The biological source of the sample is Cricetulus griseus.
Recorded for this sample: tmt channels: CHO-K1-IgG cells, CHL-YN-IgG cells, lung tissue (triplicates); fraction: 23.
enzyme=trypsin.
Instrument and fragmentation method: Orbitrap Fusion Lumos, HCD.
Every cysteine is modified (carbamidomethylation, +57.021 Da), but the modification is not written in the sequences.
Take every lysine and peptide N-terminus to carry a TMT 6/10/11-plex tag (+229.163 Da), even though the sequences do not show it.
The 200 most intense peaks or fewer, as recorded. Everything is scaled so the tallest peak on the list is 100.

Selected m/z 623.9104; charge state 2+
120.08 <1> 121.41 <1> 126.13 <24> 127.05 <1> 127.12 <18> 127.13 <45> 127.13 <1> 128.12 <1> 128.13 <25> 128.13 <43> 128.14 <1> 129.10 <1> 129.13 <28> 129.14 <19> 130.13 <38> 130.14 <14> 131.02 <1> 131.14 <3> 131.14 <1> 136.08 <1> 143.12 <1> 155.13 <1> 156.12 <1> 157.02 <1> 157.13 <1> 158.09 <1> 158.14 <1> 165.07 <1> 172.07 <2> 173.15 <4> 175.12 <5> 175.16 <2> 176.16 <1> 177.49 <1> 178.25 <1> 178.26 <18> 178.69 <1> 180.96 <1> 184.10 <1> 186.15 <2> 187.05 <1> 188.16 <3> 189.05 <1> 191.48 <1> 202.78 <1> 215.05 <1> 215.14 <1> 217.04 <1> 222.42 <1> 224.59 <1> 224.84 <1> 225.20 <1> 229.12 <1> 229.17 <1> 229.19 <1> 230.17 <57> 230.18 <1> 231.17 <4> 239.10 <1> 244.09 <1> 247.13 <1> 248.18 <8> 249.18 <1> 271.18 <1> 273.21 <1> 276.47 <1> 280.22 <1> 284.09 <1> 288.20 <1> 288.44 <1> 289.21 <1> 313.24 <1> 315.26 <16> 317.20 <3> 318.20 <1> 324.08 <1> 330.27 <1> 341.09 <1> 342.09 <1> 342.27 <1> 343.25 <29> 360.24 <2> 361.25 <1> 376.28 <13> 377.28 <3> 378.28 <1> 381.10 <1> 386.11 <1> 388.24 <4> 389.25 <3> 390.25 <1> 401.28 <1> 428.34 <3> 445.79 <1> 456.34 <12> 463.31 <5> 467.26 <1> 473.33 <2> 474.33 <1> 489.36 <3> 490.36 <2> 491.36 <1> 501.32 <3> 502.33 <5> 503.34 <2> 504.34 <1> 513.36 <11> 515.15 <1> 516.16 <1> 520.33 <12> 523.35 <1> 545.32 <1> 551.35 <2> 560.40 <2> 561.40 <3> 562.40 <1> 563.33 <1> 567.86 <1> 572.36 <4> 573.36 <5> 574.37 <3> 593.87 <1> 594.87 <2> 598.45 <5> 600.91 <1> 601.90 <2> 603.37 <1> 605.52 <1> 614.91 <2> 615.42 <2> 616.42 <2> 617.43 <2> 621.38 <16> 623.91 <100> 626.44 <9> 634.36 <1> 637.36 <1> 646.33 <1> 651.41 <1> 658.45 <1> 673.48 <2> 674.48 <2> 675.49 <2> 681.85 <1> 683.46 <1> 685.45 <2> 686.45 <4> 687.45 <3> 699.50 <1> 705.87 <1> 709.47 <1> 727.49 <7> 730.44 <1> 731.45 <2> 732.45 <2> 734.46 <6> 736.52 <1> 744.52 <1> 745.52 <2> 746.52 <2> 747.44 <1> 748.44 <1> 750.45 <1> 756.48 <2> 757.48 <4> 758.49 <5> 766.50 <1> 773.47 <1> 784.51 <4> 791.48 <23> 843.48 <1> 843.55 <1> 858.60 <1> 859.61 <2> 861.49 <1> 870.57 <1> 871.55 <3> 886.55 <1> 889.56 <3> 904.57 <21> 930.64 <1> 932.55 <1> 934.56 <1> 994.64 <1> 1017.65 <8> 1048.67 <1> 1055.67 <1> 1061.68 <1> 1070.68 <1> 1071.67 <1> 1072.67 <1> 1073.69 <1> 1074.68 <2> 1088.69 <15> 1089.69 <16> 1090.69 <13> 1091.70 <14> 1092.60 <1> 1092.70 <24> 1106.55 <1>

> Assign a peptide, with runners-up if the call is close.
LLGLTGSK
Conf.: 99%
Next best: none

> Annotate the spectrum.
126.13 reporter ion, 127.12 reporter ion, 127.13 reporter ion, 127.13 reporter ion, 128.12 reporter ion, 128.13 reporter ion, 128.13 reporter ion, 128.14 reporter ion, 129.13 reporter ion, 129.14 reporter ion, 130.13 reporter ion, 130.14 reporter ion, 131.14 reporter ion, 131.14 reporter ion, 230.17 whole tag, 231.17 whole tag 13C, 315.26 a1, 343.25 b1, 376.28 y1, 377.28 y1 13C, 378.28 y1 13C2, 428.34 a2, 456.34 b2, 463.31 y2, 513.36 b3, 520.33 y3, 598.45 a4, 603.37 y4-H2O, 614.91 parent-H2O(2+), 615.42 parent-H2O(2+) 13C, 621.38 y4, 623.91 parent(2+), 626.44 b4, 699.50 a5, 709.47 b5-H2O, 727.49 b5, 734.46 y5, 766.50 b6-H2O, 773.47 y6-H2O, 784.51 b6, 791.48 y6, 843.55 a7, 871.55 b7, 886.55 y7-H2O, 904.57 y7
Likely interfering peptide: SALALAIK [z=2] - 388.24 b2, 489.36 y2, 501.32 b3, 560.40 y3, 572.36 b4, 673.48 y4, 685.45 b5, 744.52 y5, 756.48 b6